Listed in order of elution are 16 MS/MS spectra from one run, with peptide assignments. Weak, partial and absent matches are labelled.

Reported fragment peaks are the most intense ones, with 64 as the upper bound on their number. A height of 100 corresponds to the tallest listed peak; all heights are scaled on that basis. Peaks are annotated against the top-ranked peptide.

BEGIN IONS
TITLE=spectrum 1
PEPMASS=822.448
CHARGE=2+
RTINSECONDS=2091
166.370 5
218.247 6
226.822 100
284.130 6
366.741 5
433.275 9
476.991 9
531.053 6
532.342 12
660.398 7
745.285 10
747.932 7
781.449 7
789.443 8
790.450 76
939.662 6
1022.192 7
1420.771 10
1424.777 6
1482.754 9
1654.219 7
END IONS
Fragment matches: 433.275 -> b1 +(+304.21)-Q, 532.342 -> b2 +V, 660.398 -> b3 +Q, 789.443 -> b4 +E, 790.450 -> precursor-CH4SO++
Proposed sequence: (+304.21)-QVQEM(+15.99)QEK(+304.21)
Assignment confidence: 90%
Alternatives: none
Share of listed intensity explained: 35%
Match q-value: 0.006

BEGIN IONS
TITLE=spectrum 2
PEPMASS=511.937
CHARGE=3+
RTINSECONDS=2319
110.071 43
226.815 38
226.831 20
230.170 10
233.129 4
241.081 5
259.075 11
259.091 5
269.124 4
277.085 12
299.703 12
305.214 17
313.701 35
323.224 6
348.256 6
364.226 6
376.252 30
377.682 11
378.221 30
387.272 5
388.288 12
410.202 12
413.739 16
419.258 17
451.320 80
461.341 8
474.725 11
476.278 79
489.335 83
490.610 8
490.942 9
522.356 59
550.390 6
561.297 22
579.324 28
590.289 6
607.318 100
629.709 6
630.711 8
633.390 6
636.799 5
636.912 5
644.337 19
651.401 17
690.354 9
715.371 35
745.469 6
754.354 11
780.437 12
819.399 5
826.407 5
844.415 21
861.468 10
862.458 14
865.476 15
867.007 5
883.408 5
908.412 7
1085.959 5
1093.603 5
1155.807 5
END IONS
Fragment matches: 451.320 -> y1 +K(+304.21), 522.356 -> y2 +A, 651.401 -> y3 +E, 780.437 -> y4 +E, 419.258 -> b1 +(+304.21)-N, 476.278 -> b2 +G, 607.318 -> b3 +M, 754.354 -> b4 +M(+15.99), 633.390 -> y3-H2O, 590.289 -> b3-NH3, 690.354 -> b4-CH4SO, 819.399 -> b5-CH4SO, 579.324 -> a3, 305.214 -> whole tag
Proposed sequence: (+304.21)-NGMM(+15.99)EEAK(+304.21)
Assignment confidence: 90%
Alternatives: none
Share of listed intensity explained: 40%
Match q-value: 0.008

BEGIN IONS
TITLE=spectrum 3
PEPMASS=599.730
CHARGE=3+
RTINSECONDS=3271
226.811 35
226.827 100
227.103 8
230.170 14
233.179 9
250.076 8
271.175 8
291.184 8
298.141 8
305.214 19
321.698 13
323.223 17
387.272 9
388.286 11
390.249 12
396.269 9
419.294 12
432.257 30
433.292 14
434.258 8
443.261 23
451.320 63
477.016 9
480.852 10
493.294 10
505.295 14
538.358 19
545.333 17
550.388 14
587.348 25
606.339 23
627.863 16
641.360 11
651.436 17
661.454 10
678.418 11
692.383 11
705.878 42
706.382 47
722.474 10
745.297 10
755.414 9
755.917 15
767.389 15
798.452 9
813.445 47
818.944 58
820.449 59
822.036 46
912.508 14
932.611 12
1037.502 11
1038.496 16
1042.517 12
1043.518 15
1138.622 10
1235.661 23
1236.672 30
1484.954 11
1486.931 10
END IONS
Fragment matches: 451.320 -> y1 +K(+304.21), 550.388 -> y2 +V, 651.436 -> y3 +T, 722.474 -> y4 +A, 932.611 -> y6 +PL, 433.292 -> b3++ +(+304.21)-GK(+304.21)A, 538.358 -> b5++ +PL, 305.214 -> whole tag
Proposed sequence: (+304.21)-GK(+304.21)APLATVK(+304.21)
Assignment confidence: 90%
Alternatives: none
Share of listed intensity explained: 14%
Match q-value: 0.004
Another precursor seems to contribute: (+304.21)-TRPPEVPEAEVLR, charge 3, m/z 599.68; its peaks: 387.272 -> y3, 587.348 -> y5, 813.445 -> y7, 1235.661 -> y11

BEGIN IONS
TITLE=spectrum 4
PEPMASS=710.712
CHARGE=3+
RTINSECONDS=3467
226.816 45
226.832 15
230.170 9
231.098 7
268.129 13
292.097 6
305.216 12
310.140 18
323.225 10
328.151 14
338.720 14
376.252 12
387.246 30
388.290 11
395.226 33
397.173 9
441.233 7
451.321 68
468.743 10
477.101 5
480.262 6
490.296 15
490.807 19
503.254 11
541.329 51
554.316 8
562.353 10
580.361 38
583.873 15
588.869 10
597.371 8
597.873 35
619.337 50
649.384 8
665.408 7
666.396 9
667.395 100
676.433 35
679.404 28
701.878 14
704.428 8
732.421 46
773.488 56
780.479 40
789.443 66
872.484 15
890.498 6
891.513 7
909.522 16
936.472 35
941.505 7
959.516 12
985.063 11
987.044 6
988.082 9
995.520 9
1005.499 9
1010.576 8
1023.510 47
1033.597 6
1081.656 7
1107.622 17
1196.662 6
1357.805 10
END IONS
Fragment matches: 451.321 -> y1 +K(+304.21), 580.361 -> y2 +E, 667.395 -> y3 +S, 780.479 -> y4 +L, 909.522 -> y5 +E, 1010.576 -> y6 +T, 1107.622 -> y7 +P, 554.316 -> y7++, 376.252 -> b1 +(+304.21)-A, 490.296 -> b2 +N, 619.337 -> b3 +E, 732.421 -> b4 +L, 789.443 -> b5 +G, 936.472 -> b6 +M(+15.99), 1023.510 -> b7 +S, 562.353 -> y2-H2O, 649.384 -> y3-H2O, 891.513 -> y5-H2O, 872.484 -> b6-CH4SO, 959.516 -> b7-CH4SO, 1005.499 -> b7-H2O, 704.428 -> a4, 995.520 -> a7, 231.098 -> internal TE, 292.097 -> internal GM(+15.99)S, 310.140 -> internal PTE-H2O, 328.151 -> internal PTE, 441.233 -> internal PTEL, 305.216 -> whole tag
Proposed sequence: (+304.21)-ANELGM(+15.99)SPTELSEK(+304.21)
Assignment confidence: 99%
Alternatives: none
Share of listed intensity explained: 55%
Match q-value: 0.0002

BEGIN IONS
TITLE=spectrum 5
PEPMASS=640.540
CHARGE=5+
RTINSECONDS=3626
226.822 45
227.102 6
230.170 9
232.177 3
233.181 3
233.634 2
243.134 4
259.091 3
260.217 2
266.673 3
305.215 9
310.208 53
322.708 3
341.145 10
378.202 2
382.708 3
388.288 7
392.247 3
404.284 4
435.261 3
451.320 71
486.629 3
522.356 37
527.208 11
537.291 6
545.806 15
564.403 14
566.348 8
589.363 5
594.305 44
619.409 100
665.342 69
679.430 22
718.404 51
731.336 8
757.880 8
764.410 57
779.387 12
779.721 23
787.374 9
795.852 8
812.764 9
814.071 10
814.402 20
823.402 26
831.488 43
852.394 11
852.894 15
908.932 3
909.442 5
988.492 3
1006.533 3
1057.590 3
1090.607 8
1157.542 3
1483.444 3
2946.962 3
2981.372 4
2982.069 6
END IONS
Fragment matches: 451.320 -> y1 +K(+304.21), 522.356 -> y2 +A, 619.409 -> y3 +P, 310.208 -> y3++, 392.247 -> b1 +(+304.21)-S, 594.305 -> b3 +SD, 665.342 -> b4 +A, 764.410 -> b5 +V, 1006.533 -> b7 +IE, 779.387 -> b16+++, 243.134 -> internal IE, 259.091 -> internal EE, 305.215 -> whole tag, 779.721 -> b16+++ iso1
Proposed sequence: (+304.21)-SSDAVIEETENHDDK(+304.21)GMIPAK(+304.21)
Assignment confidence: 90%
Alternatives: none
Share of listed intensity explained: 52%
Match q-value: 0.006
Another precursor seems to contribute: (+304.21)-VQGEIPENADLK(+304.21), charge 3, m/z 641.03; its peaks: 564.403 -> y2, 589.363 -> b3, 679.430 -> y3, 718.404 -> b4, 831.488 -> b5, 1057.590 -> b7, 1090.607 -> y7

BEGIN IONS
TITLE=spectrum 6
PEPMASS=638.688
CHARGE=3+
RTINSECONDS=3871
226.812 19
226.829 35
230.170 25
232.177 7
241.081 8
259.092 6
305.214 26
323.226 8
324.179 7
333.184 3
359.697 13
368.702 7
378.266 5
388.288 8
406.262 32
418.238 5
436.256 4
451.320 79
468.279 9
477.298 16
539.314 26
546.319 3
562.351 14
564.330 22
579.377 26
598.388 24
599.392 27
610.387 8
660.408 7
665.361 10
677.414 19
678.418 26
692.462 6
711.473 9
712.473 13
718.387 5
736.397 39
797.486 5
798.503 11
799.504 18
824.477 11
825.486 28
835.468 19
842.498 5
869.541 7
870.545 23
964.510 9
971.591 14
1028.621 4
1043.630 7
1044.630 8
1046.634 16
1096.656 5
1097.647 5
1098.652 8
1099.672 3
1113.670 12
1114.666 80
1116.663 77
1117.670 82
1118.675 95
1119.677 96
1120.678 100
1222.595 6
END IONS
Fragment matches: 451.320 -> y1 +K(+304.21), 579.377 -> y2 +Q, 692.462 -> y3 +I, 436.256 -> b1 +(+304.21)-M, 665.361 -> b3 +QT, 736.397 -> b4 +A, 835.468 -> b5 +V, 964.510 -> b6 +E, 1222.595 -> b8 +EE, 562.351 -> y2-NH3, 718.387 -> b4-H2O, 305.214 -> whole tag
Proposed sequence: (+304.21)-MQTAVEEEIQK(+304.21)
Assignment confidence: 99%
Alternatives: none
Share of listed intensity explained: 18%
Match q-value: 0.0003

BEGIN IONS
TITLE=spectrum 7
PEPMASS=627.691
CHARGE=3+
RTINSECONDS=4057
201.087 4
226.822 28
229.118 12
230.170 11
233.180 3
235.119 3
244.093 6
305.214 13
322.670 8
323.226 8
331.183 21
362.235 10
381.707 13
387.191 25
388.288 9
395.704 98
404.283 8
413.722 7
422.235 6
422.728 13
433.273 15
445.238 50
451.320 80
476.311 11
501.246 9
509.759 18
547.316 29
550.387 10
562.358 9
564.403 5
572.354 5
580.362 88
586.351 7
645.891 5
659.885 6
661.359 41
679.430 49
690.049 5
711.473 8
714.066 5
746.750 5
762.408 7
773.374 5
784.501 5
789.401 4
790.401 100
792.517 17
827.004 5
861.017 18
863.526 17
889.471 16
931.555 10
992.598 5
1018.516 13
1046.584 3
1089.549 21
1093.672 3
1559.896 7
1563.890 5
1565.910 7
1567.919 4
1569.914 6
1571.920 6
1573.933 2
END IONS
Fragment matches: 451.320 -> y1 +K(+304.21), 580.362 -> y2 +E, 679.430 -> y3 +V, 792.517 -> y4 +L, 992.598 -> y6 +EA, 362.235 -> b1 +(+304.21)-G, 433.273 -> b2 +A, 547.316 -> b3 +N, 661.359 -> b4 +N, 790.401 -> b5 +E, 889.471 -> b6 +V, 1018.516 -> b7 +E, 1089.549 -> b8 +A, 773.374 -> b5-NH3, 762.408 -> a5, 201.087 -> internal EA, 229.118 -> internal EV, 244.093 -> internal NE, 305.214 -> whole tag
Proposed sequence: (+304.21)-GANNEVEALVEK(+304.21)
Assignment confidence: 99%
Alternatives: none
Share of listed intensity explained: 50%
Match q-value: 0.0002

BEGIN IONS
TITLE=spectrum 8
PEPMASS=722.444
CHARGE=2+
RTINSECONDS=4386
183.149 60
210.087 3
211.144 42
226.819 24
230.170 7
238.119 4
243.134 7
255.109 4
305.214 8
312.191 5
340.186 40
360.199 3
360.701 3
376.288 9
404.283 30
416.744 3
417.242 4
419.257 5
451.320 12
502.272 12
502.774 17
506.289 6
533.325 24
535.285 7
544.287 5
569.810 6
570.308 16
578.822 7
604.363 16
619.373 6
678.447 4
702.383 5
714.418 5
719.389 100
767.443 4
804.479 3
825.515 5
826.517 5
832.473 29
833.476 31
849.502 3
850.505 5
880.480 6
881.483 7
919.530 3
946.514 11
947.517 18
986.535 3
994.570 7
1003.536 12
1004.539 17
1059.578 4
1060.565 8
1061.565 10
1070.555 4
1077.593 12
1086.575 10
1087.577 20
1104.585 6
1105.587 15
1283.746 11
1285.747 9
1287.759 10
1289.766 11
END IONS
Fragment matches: 451.320 -> y1 +K(+304.21), 678.447 -> y3 +NI, 825.515 -> y4 +F, 419.257 -> b1 +(+304.21)-N, 506.289 -> b2 +S, 619.373 -> b3 +I, 880.480 -> b5 +FN, 305.214 -> whole tag, 881.483 -> b5 iso1
Proposed sequence: (+304.21)-NSIFNIK(+304.21)
Assignment confidence: 90%
Alternatives: none
Share of listed intensity explained: 7%
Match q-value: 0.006

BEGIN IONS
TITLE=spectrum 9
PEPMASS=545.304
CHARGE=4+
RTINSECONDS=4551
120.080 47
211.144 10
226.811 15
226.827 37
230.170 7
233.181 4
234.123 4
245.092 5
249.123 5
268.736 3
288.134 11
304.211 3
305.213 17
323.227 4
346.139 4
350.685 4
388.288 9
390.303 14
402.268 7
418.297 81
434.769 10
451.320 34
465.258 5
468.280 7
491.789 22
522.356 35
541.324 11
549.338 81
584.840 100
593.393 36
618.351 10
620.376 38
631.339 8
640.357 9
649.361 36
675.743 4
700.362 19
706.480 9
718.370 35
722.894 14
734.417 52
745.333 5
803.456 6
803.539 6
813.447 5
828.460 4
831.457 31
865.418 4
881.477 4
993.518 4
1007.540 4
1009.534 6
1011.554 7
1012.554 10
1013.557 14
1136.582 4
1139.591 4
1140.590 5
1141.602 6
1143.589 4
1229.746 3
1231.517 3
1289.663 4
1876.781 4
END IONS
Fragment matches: 451.320 -> y1 +K(+304.21), 304.211 -> y2++ +R, 434.769 -> y4++ +FN, 491.789 -> y5++ +N, 541.324 -> y6++ +V, 584.840 -> y7++ +S, 649.361 -> y8++ +E, 722.894 -> y9++ +F, 418.297 -> b1 +(+304.21)-L, 549.338 -> b2 +M, 620.376 -> b3 +A, 734.417 -> b4 +N, 881.477 -> b5 +F, 640.357 -> y8-H2O++, 390.303 -> a1, 120.080 -> immonium F, 305.213 -> whole tag
Proposed sequence: (+304.21)-LMANFESVNFNRK(+304.21)
Assignment confidence: 99%
Alternatives: none
Share of listed intensity explained: 57%
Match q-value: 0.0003

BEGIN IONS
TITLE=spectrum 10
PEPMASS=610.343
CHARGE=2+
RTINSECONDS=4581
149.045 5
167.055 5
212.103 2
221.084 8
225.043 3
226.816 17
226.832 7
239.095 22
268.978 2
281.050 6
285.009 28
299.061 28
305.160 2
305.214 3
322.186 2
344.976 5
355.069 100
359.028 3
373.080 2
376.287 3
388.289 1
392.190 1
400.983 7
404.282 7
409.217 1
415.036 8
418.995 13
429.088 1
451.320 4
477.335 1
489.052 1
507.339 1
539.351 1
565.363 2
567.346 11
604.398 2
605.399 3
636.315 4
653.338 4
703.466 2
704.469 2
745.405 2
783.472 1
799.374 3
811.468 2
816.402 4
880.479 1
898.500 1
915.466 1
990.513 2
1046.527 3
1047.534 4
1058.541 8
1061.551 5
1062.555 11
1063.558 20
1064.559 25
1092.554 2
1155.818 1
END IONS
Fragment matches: 322.186 -> y2 +FR, 409.217 -> y3 +S, 653.338 -> y5 +PF, 816.402 -> y6 +Y, 404.282 -> b1 +(+304.21)-V, 567.346 -> b2 +Y, 811.468 -> b4 +PF, 898.500 -> b5 +S, 305.160 -> y2-NH3, 392.190 -> y3-NH3, 636.315 -> y5-NH3, 799.374 -> y6-NH3, 880.479 -> b5-H2O, 376.287 -> a1, 539.351 -> a2, 783.472 -> a4, 305.214 -> whole tag
Proposed sequence: (+304.21)-VYPFSFR
Assignment confidence: 90%
Alternatives: none
Share of listed intensity explained: 12%
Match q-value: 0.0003

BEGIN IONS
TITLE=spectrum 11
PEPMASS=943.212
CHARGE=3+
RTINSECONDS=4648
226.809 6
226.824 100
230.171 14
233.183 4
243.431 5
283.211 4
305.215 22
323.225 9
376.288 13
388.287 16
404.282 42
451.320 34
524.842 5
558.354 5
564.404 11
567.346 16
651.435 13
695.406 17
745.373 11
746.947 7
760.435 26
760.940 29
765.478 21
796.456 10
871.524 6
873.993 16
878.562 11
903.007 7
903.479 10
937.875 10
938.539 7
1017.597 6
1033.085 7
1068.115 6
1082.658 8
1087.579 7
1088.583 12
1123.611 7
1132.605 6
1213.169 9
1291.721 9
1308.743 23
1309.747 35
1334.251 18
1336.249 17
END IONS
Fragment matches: 451.320 -> y1 +K(+304.21), 564.404 -> y2 +L, 651.435 -> y3 +S, 765.478 -> y4 +N, 878.562 -> y5 +I, 1082.658 -> y7 +GF, 1308.743 -> y9 +PE, 404.282 -> b1 +(+304.21)-V, 567.346 -> b2 +Y, 695.406 -> b3 +Q, 796.456 -> b4 +T, 1087.579 -> b6 +YQ, 760.435 -> b7++ +K(+304.21), 1132.605 -> b14++, 1291.721 -> y9-NH3, 1123.611 -> b14-H2O++, 376.288 -> a1, 305.215 -> whole tag, 760.940 -> b7++ iso1, 1309.747 -> y9 iso1
Proposed sequence: (+304.21)-VYQTYQK(+304.21)PEGFINSLK(+304.21)
Assignment confidence: 99%
Alternatives: none
Share of listed intensity explained: 53%
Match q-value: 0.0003

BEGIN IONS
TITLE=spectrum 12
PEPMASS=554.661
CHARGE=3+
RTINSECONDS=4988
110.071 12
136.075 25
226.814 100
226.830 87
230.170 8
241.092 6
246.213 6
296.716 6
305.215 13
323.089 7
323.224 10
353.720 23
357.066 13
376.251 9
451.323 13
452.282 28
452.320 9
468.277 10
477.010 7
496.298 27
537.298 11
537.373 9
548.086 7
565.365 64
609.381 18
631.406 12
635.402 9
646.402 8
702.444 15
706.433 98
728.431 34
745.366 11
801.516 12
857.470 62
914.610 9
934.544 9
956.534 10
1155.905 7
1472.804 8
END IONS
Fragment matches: 496.298 -> y4, 609.381 -> y5 +L, 706.433 -> y6 +P, 353.720 -> y6++, 934.544 -> y8 +EV, 452.282 -> b1 +(+304.21)-F, 565.365 -> b2 +I, 728.431 -> b3 +Y, 857.470 -> b4 +E, 956.534 -> b5 +V, 537.373 -> a2, 110.071 -> immonium H, 136.075 -> immonium Y, 305.215 -> whole tag
Proposed sequence: (+304.21)-FIYEVPLALHR
Assignment confidence: 99%
Alternatives: none
Share of listed intensity explained: 52%
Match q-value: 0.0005

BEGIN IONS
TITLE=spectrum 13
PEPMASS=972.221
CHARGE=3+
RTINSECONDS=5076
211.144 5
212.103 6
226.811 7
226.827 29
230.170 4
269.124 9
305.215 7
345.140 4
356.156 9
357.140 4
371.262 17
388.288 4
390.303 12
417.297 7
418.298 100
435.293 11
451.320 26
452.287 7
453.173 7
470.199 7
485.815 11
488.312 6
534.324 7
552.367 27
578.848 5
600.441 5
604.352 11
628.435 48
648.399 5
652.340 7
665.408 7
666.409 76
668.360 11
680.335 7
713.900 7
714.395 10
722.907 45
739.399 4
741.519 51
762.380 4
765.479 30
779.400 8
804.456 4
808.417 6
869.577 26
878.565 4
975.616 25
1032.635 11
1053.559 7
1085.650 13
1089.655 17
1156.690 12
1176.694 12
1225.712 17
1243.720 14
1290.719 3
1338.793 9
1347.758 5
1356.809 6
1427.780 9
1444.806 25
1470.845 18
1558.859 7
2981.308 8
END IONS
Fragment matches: 451.320 -> y1 +K(+304.21), 552.367 -> y2 +T, 666.409 -> y3 +N, 765.479 -> y4 +V, 878.565 -> y5 +L, 975.616 -> y6 +P, 488.312 -> y6++, 1032.635 -> y7 +G, 1089.655 -> y8 +G, 1176.694 -> y9 +S, 1347.758 -> y11 +GN, 1444.806 -> y12 +P, 722.907 -> y12++, 1558.859 -> y13 +N, 418.298 -> b1 +(+304.21)-I, 628.435 -> b3 +PL, 741.519 -> b4 +L, 869.577 -> b5 +Q, 1085.650 -> b7 +TD, 1156.690 -> b8 +A, 1243.720 -> b9 +S, 1356.809 -> b10 +I, 1470.845 -> b11 +N, 648.399 -> y3-H2O, 1427.780 -> y12-NH3, 713.900 -> y12-H2O++, 714.395 -> y12-NH3++, 1225.712 -> b9-H2O, 1338.793 -> b10-H2O, 390.303 -> a1, 600.441 -> a3, 211.144 -> internal PL, 212.103 -> internal NP, 269.124 -> internal NPG, 345.140 -> internal QTD, 356.156 -> internal PGNS, 452.287 -> internal PLLQ, 470.199 -> internal PGNSGG, 668.360 -> internal PLLQTD, 305.215 -> whole tag
Proposed sequence: (+304.21)-IPLLQTDASINPGNSGGPLVNTK(+304.21)
Assignment confidence: 85%
Alternatives: (+304.21)-IPLIQTDASINPGNSGGPLVNTK(+304.21) 10%
The I/L forms fit the peaks equally well.
Share of listed intensity explained: 80%
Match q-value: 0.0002

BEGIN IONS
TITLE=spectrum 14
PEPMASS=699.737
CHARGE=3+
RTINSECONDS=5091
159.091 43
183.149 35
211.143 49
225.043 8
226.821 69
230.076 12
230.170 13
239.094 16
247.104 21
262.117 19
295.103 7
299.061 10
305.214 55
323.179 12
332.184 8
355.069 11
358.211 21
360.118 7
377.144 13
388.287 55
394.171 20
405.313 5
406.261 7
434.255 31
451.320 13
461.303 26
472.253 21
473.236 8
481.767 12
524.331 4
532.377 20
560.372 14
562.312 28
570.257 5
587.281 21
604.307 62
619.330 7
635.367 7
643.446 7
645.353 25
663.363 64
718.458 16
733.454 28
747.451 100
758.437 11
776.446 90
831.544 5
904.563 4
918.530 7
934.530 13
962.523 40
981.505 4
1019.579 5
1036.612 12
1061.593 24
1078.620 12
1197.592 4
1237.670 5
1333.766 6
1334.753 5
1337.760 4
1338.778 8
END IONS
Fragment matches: 247.104 -> y2 +NN, 394.171 -> y3 +F, 604.307 -> y5 +PL, 1036.612 -> y6 +K(+304.21), 434.255 -> b1 +(+304.21)-E, 562.312 -> b2 +Q, 663.363 -> b3 +T, 776.446 -> b4 +L, 962.523 -> b5 +W, 1061.593 -> b6 +V, 747.451 -> b7++ +K(+304.21), 230.076 -> y2-NH3, 377.144 -> y3-NH3, 587.281 -> y5-NH3, 1019.579 -> y6-NH3, 645.353 -> b3-H2O, 758.437 -> b4-H2O, 406.261 -> a1, 635.367 -> a3, 934.530 -> a5, 183.149 -> internal PL-CO, 211.143 -> internal PL, 262.117 -> internal FN, 358.211 -> internal PLF, 472.253 -> internal PLFN, 532.377 -> internal VK(+304.21), 643.446 -> internal K(+304.21)PL, 718.458 -> internal WVK(+304.21), 831.544 -> internal LWVK(+304.21), 159.091 -> immonium W, 305.214 -> whole tag
Proposed sequence: (+304.21)-EQTLWVK(+304.21)PLFNN
Assignment confidence: 99%
Alternatives: none
Share of listed intensity explained: 69%
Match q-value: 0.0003

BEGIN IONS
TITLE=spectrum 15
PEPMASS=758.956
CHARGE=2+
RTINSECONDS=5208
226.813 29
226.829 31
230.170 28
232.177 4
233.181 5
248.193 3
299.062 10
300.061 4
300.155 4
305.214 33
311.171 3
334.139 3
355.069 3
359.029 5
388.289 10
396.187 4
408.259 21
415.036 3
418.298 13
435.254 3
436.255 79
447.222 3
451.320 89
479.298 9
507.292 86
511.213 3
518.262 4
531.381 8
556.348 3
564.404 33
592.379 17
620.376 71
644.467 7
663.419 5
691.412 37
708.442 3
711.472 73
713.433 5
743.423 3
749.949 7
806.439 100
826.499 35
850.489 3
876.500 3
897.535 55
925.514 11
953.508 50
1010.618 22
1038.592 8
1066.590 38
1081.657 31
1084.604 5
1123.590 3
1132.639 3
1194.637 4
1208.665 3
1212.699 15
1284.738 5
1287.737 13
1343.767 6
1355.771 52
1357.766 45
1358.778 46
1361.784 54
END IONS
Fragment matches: 451.320 -> y1 +K(+304.21), 564.404 -> y2 +L, 711.472 -> y3 +F, 826.499 -> y4 +D, 897.535 -> y5 +A, 1010.618 -> y6 +I, 1081.657 -> y7 +A, 436.255 -> b1 +(+304.21)-M, 507.292 -> b2 +A, 620.376 -> b3 +I, 691.412 -> b4 +A, 806.439 -> b5 +D, 953.508 -> b6 +F, 1066.590 -> b7 +L, 408.259 -> a1, 479.298 -> a2, 592.379 -> a3, 663.419 -> a4, 925.514 -> a6, 1038.592 -> a7, 749.949 -> precursor-H2O++, 300.155 -> internal IAD, 334.139 -> internal ADF, 447.222 -> internal IADF, 305.214 -> whole tag
Proposed sequence: (+304.21)-MAIADFLK(+304.21)
Assignment confidence: 99%
Alternatives: none
Share of listed intensity explained: 67%
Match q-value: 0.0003

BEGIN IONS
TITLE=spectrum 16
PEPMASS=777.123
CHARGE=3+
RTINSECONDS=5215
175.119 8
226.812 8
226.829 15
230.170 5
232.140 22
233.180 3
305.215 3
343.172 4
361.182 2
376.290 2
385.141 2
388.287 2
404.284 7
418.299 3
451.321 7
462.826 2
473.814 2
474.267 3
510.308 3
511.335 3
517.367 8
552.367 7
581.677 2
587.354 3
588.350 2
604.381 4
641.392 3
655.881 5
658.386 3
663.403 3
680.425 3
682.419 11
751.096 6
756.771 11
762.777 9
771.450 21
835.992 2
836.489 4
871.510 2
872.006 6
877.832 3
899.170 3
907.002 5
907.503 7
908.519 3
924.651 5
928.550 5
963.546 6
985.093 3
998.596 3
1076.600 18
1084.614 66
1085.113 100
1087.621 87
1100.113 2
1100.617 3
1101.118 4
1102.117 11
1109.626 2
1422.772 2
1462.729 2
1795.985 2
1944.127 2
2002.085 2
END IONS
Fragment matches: 175.119 -> y1 +R, 655.881 -> y12++, 907.002 -> y16++, 963.546 -> y17++ +L, 404.284 -> b1 +(+304.21)-V, 517.367 -> b2 +L, 1422.772 -> y13-NH3, 1795.985 -> y16-NH3, 376.290 -> a1, 771.450 -> precursor-NH3+++, 305.215 -> whole tag, 907.503 -> y16++ iso1
Proposed sequence: (+304.21)-VLPLYEAALNEGRLPTLR
Assignment confidence: 55%
Alternatives: none

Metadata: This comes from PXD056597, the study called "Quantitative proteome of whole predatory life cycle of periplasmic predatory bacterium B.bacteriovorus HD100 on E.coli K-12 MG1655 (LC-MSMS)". Source organism: Bdellovibrio bacteriovorus HD100. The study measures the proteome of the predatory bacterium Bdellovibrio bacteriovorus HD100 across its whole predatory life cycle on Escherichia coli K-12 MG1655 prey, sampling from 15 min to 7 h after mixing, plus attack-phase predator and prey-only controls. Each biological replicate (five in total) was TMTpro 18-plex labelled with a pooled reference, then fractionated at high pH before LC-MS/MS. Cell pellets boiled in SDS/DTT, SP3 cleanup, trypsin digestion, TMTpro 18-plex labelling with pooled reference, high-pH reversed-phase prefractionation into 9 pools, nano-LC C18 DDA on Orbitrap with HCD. The sample: strain: HD100 and K-12 MG1655; material: cell pellet; genotype: wild type; medium: Ca/HEPES buffer. Proteins were cut into peptides with trypsin. Spectra from Orbitrap Fusion Lumos.